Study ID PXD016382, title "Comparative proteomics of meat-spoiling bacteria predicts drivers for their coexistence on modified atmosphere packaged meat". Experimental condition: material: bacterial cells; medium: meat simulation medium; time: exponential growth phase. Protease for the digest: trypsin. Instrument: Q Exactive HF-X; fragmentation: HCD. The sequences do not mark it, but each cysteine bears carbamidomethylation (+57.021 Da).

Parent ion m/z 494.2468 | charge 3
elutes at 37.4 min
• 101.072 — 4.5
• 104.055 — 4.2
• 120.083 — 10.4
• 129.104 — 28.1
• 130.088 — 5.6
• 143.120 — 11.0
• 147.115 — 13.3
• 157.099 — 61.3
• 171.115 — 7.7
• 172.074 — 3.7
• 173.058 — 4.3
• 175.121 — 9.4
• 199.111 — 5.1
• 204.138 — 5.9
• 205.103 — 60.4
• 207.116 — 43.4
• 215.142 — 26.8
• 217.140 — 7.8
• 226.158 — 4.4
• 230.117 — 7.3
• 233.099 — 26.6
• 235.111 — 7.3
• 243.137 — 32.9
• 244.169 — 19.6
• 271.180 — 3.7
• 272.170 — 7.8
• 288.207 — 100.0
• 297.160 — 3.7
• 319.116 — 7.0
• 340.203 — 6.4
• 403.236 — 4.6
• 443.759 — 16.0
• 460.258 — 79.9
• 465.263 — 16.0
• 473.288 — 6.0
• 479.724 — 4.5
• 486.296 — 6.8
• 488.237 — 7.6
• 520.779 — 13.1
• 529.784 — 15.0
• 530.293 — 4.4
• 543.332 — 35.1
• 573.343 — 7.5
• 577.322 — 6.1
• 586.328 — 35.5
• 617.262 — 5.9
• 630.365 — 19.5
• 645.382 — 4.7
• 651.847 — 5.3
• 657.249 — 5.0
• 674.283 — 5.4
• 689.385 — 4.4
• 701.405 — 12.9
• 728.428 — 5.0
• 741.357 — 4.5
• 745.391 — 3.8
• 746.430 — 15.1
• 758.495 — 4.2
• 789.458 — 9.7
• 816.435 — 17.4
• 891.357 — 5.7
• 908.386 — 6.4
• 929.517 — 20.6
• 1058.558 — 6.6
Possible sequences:
  SFKDSNGDGIGDLR | 0.99
PTMs: none | Theoretical neutral mass: 1479.6954 Da | Mass error: +15.6 ppm | Share of listed intensity explained: 32% | Bonds covered: 8 of 13 | Protein: Alpha,alpha-phosphotrehalase (treC, A0AAW9K4P6) | Neutral mass: 1479.719 Da | Order taken from the database: S1-F2, K3-G7
Peaks accounted for: [(120.08, "immonium F"), (175.12, "y(1)"), (207.12, "a(2)"), (235.11, "b(2)"), (271.18, "y(2)-NH3"), (288.21, "y(2)"), (403.24, "y(3)"), (460.26, "y(4)"), (488.24, "prec-H2O+++"), (573.34, "y(5)"), (630.37, "y(6)"), (745.39, "y(7)"), (891.36, "b(9)-NH3"), (908.39, "b(9)")]